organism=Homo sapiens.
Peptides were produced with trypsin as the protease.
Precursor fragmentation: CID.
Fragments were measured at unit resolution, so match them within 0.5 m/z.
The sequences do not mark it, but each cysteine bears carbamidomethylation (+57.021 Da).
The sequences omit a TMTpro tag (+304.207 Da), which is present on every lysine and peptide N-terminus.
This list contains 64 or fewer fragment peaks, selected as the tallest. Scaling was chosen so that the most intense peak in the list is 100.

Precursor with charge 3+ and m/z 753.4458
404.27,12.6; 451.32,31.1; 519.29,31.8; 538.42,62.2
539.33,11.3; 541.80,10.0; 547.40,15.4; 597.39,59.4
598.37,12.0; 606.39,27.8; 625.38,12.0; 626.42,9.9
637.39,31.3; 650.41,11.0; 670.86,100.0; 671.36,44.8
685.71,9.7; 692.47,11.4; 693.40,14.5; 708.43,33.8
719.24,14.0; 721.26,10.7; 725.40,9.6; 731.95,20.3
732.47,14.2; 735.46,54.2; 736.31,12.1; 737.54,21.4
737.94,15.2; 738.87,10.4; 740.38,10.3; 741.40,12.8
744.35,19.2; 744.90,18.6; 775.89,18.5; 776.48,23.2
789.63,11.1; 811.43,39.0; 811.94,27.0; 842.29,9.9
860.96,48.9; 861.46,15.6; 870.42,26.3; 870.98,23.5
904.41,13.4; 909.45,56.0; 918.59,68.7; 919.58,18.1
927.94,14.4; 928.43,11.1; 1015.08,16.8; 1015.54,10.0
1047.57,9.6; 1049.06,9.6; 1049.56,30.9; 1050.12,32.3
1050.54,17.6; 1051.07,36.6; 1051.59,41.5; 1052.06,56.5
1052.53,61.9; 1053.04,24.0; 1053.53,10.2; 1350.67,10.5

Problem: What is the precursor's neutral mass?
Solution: Neutral mass: 2257.316 Da; formula: (m/z − 1.00728) × 3.

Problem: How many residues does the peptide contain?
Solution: The peptide has 12 residues.

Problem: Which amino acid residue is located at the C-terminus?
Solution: Lysine, i.e. K.

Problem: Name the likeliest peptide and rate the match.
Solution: VDMKEEPLAVSK
ID confidence: 0.99

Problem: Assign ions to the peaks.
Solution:
451.32	y1
538.42	y2
637.39	y3
708.43	y4
918.59	y6
1047.57	y7
870.42	y10++
927.94	y11++
404.27	b1
519.29	b2
650.41	b3
541.80	b4++
606.39	b5++
670.86	b6++
719.24	b7++
775.89	b8++
811.43	b9++
860.96	b10++
904.41	b11++
539.33	y2 isotope
919.58	y6 isotope